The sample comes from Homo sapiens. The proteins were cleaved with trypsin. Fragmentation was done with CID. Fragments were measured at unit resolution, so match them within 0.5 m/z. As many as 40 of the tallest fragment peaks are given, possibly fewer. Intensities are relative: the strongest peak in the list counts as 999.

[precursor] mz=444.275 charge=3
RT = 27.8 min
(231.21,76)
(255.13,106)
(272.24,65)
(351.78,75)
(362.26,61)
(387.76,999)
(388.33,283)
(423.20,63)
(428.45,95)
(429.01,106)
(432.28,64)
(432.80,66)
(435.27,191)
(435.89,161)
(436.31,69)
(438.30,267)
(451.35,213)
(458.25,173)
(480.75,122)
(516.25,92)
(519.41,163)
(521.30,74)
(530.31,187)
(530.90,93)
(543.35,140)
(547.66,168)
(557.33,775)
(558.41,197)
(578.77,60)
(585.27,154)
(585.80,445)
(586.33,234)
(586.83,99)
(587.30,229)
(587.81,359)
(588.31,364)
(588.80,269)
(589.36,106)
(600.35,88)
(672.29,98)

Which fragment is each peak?
231.21 = b1++ | 255.13 = y2-NH3 | 272.24 = y2 | 387.76 = b4++ | 428.45 = b5-H2O++ | 435.89 = y8++ | 438.30 = precursor-H2O+++ | 458.25 = y4 | 480.75 = b6++ | 521.30 = b7-H2O++ | 530.31 = b7++ | 543.35 = b2-NH3 | 557.33 = y5 | 558.41 = y5 M+1 | 578.77 = b8++ | 672.29 = y6

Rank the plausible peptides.
(tmtpro)-RVVDVSVPR
Reliability: 99%

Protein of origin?
Serpin A12 (SERPINA12, Q8IW75), residues 302 to 310.

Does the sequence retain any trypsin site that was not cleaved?
Yes, 1: after R1.

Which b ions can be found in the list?
b1, b4, b6, b7 and b8.

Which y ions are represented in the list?
y2, y4, y5, y6 and y8.